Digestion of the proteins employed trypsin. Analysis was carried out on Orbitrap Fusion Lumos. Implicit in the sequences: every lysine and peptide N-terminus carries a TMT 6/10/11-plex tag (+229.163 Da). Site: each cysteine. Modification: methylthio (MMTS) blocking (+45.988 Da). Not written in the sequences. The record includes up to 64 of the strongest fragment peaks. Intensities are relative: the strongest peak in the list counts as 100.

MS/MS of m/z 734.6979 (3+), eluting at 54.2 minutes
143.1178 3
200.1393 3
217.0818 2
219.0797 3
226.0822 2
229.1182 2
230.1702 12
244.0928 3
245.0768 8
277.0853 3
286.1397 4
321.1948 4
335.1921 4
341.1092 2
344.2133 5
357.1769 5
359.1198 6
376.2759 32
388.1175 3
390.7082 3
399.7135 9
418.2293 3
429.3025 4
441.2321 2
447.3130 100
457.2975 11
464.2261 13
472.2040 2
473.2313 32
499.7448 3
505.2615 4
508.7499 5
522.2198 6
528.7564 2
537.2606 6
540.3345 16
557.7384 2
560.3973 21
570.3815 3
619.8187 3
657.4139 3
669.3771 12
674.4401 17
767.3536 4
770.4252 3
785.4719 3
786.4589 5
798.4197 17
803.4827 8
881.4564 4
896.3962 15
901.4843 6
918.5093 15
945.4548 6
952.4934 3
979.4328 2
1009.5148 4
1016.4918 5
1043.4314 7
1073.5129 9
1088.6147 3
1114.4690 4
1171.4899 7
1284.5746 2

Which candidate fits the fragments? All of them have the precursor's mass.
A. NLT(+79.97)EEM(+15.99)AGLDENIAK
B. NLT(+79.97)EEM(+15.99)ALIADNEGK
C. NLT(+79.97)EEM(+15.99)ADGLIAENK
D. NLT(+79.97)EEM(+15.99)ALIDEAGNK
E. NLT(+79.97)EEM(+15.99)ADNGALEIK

Answer: A
How many b and y ions match? 15 for A, 8 for B, 9 for C, 8 for D and 8 for E.

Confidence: 0.99
Interpreted peaks:
447.3130  y2
376.2759  y1
560.3973  y3
674.4401  y4
798.4197  b5-H3PO4
540.3345  b3-H3PO4
896.3962  b5
918.5093  y6
669.3771  b4-H3PO4
230.1702  cleaved tag
457.2975  b2
1073.5129  b8-H3PO4
245.0768  internal DE
803.4827  y5
1171.4899  b8
1043.4314  b6
901.4843  y6-NH3
945.4548  b6-H3PO4
359.1198  internal DEN
357.1769  internal ENI
344.2133  b1
1016.4918  b7-H3PO4
786.4589  y5-NH3
429.3025  a2
767.3536  b4
286.1397  internal GLD
1114.4690  b7
219.0797  internal M(+15.99)A
657.4139  y4-NH3
277.0853  internal EM(+15.99)
1088.6147  y8
785.4719  y5-H2O
244.0928  internal EN
979.4328  b6-CH4SO
217.0818  internal DE-CO
229.1182  internal LD
472.2040  internal LDEN
1284.5746  b9
341.1092  internal DEN-H2O
226.0822  internal EN-H2O